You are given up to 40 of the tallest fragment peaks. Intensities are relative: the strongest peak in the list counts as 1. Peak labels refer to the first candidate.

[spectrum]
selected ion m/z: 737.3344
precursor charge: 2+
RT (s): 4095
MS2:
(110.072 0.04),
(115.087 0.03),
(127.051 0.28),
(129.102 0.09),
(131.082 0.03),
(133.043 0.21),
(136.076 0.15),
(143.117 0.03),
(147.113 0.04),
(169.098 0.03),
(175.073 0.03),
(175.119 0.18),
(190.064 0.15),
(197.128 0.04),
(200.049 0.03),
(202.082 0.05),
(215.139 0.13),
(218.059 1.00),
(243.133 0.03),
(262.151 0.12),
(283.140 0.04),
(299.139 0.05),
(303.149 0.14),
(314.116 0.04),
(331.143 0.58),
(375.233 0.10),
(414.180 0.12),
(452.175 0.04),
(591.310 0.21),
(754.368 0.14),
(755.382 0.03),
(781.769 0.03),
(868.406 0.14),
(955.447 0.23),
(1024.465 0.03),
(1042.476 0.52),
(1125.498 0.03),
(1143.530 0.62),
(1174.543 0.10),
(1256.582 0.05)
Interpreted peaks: 175.119: y1 +R; 262.151: y2 +S; 375.233: y3 +L; 591.310: y5 +SE; 754.368: y6 +Y; 868.406: y7 +N; 955.447: y8 +S; 1042.476: y9 +S; 1143.530: y10 +T; 218.059: b2 +C[+57.0215]G; 331.143: b3 +L; 1024.465: y9-H2O; 200.049: b2-H2O; 414.180: b4-H2O; 133.043: a1; 190.064: a2; 303.149: a3; 175.073: int SS; 197.128: int LT-H2O; 202.082: int SN; 215.139: int LT; 243.133: int EL; 452.175: int SSNY; 136.076: imm. Y
Ranked matches:
- C[+57.0215]GLTSSNYSELSR, confident
Calculated monoisotopic mass: 1472.6566 Da
Error: -1.6 ppm
Bond coverage: 10 of 12
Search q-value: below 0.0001
Stretches of unproven order: C1-G2, S9-E10

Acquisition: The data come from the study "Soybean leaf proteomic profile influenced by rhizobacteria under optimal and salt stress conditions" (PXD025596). The sample analysed here came from Glycine max. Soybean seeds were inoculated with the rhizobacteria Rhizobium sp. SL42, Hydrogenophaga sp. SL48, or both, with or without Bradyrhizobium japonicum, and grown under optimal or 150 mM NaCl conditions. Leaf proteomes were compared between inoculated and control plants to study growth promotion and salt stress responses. Conditions of this sample: material: leaf; setting: growth chamber, vermiculite; time: 28 days after planting. Enzymatic digestion was performed using trypsin. Acquisition was done on Q Exactive HF.